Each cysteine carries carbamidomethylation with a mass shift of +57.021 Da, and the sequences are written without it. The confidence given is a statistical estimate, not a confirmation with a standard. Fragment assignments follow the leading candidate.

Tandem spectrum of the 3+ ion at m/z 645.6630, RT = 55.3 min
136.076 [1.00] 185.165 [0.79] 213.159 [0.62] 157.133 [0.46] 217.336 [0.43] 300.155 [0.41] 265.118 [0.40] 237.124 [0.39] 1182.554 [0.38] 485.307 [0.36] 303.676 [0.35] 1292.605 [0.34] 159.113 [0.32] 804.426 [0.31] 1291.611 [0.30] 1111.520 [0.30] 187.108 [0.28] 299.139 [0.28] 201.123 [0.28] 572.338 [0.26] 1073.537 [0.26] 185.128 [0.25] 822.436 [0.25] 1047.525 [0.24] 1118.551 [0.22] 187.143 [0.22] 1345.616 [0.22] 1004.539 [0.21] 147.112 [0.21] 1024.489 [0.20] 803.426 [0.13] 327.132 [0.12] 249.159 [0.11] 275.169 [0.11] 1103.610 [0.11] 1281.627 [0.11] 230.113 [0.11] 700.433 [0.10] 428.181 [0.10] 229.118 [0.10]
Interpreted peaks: 147.11 -> y1; 822.44 -> y7; 1024.49 -> y9; 1111.52 -> y10; 1182.55 -> y11; 1345.62 -> y12; 213.16 -> b2; 804.43 -> y7-H2O; 1047.53 -> y10-CH4SO; 1281.63 -> y12-CH4SO; 572.34 -> b5-H2O; 185.17 -> a2; 428.18 -> int(TYY); 136.08 -> Y immonium
Call: VLITYYASSDDVVSM(ox)KK (confidence 90%)
Molecular formula: C86H139N19O29S
Intensity explained: 43%
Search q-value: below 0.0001
Protein: HlyD family efflux transporter periplasmic adaptor subunit (IGS65_006445, A0AAX1K0S8)
Species: Streptococcus mutans
Observed mass: 1933.967 Da
Residues the ladder does not order: V1-L2, I3-Y5, S9-D10, D11-K16

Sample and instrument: The sample derives from Streptococcus mutans serotype C. Experimental condition: material: cytoplasmic membrane; medium: Terleckyj defined medium; genotype: wild type. Digestion was done with trypsin. Which instrument? Q Exactive HF.